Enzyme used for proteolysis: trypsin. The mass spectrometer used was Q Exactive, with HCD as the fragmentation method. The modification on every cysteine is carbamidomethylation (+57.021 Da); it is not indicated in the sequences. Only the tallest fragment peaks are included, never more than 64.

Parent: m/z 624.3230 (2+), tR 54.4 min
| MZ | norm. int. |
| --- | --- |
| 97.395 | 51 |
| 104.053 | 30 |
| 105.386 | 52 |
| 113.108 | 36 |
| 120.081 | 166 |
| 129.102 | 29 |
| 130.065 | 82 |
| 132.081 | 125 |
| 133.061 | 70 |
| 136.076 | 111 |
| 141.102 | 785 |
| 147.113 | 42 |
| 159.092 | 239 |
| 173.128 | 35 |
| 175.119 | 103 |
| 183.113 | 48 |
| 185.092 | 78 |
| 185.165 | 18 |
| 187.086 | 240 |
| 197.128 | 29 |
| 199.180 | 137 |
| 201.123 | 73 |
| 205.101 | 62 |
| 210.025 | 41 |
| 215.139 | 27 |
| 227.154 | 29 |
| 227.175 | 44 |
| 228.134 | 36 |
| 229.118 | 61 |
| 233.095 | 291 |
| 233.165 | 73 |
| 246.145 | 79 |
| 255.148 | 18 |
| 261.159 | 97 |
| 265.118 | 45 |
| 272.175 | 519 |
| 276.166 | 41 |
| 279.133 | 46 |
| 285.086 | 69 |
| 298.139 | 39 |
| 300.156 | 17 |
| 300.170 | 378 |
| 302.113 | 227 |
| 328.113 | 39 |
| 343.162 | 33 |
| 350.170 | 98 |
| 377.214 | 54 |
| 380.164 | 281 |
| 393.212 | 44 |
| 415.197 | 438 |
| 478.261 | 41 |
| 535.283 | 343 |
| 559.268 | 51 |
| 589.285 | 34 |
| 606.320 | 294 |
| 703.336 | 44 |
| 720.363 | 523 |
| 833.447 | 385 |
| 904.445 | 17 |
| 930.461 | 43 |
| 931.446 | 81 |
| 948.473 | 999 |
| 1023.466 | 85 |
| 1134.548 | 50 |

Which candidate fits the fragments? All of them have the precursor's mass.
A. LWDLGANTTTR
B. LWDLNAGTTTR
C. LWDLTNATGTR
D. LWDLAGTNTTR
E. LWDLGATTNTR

Candidate B. b and y ion matches: 10 for A, 12 for B, 8 for C, 9 for D and 8 for E.

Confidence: firm
Peak assignments:
175.119	y1
276.166	y2
377.214	y3
478.261	y4
535.283	y5
606.320	y6
720.363	y7
833.447	y8
948.473	y9
1134.548	y10
300.170	b2
415.197	b3
703.336	y7-NH3
930.461	y9-H2O
931.446	y9-NH3
559.268	y10-NH3++
272.175	a2
201.123	int(DL-CO)
228.134	int(LN)
229.118	int(DL)
302.113	int(WD)
343.162	int(DLN)
159.092	imm(W)